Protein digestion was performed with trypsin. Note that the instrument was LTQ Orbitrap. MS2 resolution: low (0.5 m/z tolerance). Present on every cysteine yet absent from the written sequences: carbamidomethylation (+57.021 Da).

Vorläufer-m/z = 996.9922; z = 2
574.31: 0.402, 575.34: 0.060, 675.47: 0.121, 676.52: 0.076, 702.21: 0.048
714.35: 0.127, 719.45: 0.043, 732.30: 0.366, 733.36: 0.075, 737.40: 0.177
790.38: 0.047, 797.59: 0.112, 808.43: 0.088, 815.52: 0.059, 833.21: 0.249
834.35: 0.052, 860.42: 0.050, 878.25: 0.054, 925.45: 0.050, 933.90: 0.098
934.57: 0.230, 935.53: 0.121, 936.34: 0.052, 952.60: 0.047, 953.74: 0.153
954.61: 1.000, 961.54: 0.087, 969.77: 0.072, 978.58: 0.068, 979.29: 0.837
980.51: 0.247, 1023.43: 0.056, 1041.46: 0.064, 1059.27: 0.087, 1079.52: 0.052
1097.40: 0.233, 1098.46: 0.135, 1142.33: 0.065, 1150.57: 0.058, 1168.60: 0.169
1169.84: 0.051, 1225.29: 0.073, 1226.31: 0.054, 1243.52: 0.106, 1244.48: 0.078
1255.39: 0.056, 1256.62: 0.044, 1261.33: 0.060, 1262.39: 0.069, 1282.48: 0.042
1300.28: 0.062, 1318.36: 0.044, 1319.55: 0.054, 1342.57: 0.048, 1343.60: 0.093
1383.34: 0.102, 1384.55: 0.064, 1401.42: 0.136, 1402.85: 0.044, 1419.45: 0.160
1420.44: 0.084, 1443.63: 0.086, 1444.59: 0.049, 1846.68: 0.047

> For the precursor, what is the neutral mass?
Taking the proton mass 1.00728 off the m/z and then multiplying by 2 gives 1991.970 Da.

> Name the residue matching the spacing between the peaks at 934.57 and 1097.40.
The distance between the peaks is 162.83, which fits the residue mass of tyrosine (Y), 163.06.

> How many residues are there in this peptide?
It has 20 residues.

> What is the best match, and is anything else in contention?
VYSSITSSAYTTGTPTSAAK - 99%

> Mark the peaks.
y6 at 574.31, y8 at 732.30, y9 at 833.21, y11 at 1097.40, y10 at 934.57, y12 at 1168.60, b14 at 1419.45, b14-H2O at 1401.42, y11 isotope at 1098.46, y8-H2O at 714.35, y7 at 675.47, y10 isotope at 935.53, b12-H2O at 1243.52, b10 at 1059.27, y15 at 1443.63, b14 isotope at 1420.44, b12-H2O isotope at 1244.48, y8 isotope at 733.36, b11-H2O at 1142.33, b10-H2O at 1041.46, b12 at 1261.33, y6 isotope at 575.34, y12-H2O at 1150.57, y13 at 1255.39, b9-H2O at 878.25, y11-H2O at 1079.52, y9 isotope at 834.35, y15 isotope at 1444.59, y14 at 1342.57, b19 at 1846.68, b13 at 1318.36

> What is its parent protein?
GTPase-activating protein BEM3 (BEM3, P32873), residues 286 to 305.

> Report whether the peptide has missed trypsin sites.
No missed sites.